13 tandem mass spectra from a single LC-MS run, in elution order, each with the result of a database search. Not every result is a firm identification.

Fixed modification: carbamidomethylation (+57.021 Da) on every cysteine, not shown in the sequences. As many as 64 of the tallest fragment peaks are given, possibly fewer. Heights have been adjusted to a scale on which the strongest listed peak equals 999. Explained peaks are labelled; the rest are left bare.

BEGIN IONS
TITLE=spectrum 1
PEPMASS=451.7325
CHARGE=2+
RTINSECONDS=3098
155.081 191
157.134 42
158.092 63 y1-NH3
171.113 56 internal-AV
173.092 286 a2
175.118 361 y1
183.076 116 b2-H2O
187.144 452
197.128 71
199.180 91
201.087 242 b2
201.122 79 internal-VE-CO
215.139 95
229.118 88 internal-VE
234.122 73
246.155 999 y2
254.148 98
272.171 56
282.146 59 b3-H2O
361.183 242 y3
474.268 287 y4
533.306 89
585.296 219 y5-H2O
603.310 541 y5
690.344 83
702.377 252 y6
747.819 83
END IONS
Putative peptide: EAVEIDAR, probability 99%
Calculated monoisotopic mass: 901.4505 Da
Mass error: -0.1 ppm
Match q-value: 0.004

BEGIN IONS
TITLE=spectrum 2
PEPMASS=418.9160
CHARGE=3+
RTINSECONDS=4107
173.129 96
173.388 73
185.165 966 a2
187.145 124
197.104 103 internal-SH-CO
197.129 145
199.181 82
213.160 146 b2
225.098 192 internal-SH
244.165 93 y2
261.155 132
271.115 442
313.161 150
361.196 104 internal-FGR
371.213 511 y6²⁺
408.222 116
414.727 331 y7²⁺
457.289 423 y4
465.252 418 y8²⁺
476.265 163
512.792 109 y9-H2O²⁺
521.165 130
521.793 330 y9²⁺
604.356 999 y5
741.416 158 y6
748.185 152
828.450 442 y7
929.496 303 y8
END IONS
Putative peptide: VILTSHFGRPK, probability 99%
Calculated monoisotopic mass: 1253.7244 Da
Mass error: +1.4 ppm
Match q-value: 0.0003

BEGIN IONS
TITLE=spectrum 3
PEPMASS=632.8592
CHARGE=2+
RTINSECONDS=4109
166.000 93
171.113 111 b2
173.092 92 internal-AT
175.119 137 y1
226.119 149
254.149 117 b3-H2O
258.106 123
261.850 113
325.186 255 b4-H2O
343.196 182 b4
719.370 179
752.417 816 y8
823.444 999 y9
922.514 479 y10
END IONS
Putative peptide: VATAVAGAVAHAAR, probability 90%
Calculated monoisotopic mass: 1263.7048 Da
Mass error: -0.7 ppm
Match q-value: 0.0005

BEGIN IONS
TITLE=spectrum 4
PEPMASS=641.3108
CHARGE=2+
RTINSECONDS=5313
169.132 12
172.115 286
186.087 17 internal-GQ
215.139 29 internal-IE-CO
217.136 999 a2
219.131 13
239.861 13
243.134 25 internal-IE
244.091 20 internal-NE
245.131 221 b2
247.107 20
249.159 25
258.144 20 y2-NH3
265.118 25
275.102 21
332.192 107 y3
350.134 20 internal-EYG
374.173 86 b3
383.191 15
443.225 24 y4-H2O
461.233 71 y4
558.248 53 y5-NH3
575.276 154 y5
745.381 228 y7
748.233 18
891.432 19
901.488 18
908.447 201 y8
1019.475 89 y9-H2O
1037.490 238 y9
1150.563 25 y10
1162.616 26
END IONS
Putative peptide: MIEYGLNEGQK, probability 99%
Calculated monoisotopic mass: 1280.6071 Da
Mass error: -0.0 ppm
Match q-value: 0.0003

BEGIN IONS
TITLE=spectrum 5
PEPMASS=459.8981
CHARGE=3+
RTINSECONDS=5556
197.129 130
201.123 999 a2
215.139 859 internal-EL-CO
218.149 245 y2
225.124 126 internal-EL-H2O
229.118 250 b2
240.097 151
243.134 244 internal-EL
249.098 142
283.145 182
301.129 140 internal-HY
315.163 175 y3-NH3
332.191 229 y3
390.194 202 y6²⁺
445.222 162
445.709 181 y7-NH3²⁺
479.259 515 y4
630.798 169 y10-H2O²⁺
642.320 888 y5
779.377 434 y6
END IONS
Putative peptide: VELEQHYFNAK, probability 99%
Calculated monoisotopic mass: 1376.6725 Da
Mass error: +0.0 ppm
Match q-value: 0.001

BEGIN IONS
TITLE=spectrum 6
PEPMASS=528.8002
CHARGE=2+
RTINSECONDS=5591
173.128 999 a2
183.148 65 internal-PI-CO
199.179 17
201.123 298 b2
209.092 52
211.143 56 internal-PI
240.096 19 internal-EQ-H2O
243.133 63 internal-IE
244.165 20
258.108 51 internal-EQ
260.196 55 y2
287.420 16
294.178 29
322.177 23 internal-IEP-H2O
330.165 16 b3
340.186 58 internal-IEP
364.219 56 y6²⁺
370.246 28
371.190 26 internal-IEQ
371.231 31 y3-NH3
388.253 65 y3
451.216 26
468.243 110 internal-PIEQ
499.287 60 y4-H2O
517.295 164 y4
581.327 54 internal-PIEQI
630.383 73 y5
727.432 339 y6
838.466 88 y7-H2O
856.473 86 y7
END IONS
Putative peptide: SIEPIEQIK, probability 99%
Calculated monoisotopic mass: 1055.5863 Da
Mass error: -0.4 ppm
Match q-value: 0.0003

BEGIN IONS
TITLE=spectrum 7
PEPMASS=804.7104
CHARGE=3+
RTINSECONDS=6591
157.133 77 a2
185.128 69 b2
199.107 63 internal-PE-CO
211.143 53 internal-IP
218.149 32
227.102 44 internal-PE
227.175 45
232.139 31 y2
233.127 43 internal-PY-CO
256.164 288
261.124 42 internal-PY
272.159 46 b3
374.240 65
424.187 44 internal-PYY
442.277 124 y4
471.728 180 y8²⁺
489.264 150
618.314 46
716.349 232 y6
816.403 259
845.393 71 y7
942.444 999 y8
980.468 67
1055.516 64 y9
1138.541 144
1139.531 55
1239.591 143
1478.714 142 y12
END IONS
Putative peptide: LASEEM(+15.99)EKPYYIPENCPIGR, probability 90%
Calculated monoisotopic mass: 2411.1137 Da
Mass error: -1.8 ppm
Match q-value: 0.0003

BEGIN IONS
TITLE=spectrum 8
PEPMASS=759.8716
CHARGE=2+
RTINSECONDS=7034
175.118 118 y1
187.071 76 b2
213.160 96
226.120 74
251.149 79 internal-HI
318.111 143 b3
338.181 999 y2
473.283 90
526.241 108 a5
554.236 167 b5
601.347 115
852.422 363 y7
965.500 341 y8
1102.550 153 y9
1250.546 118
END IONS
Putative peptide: EGMVHISQIADYR, probability 99%
Calculated monoisotopic mass: 1517.7297 Da
Mass error: -0.7 ppm
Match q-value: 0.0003

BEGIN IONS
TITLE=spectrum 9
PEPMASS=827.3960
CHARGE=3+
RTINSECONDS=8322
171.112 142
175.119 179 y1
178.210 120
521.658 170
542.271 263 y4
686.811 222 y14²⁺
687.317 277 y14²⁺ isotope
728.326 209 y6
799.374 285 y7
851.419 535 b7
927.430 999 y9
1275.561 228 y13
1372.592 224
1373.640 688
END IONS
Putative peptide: LLHNCNVVGTPGSGFGAAGEGYFR, probability 90%
Calculated monoisotopic mass: 2479.1703 Da
Mass error: -1.7 ppm
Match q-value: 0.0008

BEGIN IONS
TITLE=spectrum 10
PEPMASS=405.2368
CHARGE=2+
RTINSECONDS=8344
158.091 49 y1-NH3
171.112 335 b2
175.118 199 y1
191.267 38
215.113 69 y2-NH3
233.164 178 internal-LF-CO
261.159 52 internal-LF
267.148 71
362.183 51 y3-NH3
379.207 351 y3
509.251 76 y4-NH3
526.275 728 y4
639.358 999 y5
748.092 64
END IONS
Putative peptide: GLLFFGR, probability 90%
Calculated monoisotopic mass: 808.4596 Da
Mass error: -0.6 ppm
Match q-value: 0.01

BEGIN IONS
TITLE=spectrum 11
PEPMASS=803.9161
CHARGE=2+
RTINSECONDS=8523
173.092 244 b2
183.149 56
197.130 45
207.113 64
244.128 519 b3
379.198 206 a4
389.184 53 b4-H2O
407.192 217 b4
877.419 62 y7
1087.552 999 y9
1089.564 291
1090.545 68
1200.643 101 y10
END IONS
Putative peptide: TAAYIPIQEMSINR, probability 90%
Calculated monoisotopic mass: 1605.8185 Da
Mass error: -0.5 ppm
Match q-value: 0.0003

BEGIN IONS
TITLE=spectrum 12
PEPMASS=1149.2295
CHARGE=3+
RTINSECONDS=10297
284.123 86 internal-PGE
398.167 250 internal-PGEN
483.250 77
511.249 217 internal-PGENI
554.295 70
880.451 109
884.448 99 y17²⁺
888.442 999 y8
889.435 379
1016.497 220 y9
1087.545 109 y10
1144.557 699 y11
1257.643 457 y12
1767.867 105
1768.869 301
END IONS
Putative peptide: FSNWGGQYQQQGIIAPGENILGAQPGTEETVR, probability 60%

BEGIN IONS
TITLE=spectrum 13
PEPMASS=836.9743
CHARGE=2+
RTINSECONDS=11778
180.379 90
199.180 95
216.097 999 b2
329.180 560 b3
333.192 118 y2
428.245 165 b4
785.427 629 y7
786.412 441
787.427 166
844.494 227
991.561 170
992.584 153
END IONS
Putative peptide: SQIVFLSLPNGLAWK, probability 90%
Calculated monoisotopic mass: 1671.9348 Da
Mass error: -0.5 ppm
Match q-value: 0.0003

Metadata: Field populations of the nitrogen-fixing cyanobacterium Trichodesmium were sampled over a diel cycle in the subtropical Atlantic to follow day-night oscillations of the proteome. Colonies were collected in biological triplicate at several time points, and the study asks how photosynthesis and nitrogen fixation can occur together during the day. The proteins had been digested by trypsin. Measured on Q Exactive HF.